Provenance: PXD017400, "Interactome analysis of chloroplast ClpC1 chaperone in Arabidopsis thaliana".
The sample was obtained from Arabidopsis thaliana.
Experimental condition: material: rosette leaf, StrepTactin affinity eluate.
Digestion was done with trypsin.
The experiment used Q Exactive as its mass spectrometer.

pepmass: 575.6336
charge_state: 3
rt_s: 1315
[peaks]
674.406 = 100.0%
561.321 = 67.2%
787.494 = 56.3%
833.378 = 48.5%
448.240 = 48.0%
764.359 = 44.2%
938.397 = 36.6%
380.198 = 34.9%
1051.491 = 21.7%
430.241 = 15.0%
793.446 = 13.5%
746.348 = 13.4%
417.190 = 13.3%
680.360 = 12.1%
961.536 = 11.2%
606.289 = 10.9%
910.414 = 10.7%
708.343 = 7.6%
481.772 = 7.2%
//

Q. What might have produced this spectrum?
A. IHEPETGC[Propionamide]LLIATEK
Probability: 0.90

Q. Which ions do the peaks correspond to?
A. b3 (380.198); y4 (448.240); y5 (561.321); b5 (606.289); y6 (674.406); b7-18 (746.348); b7 (764.359); y7 (787.494); a8 (910.414); b8 (938.397); y8 (961.536); b9 (1051.491)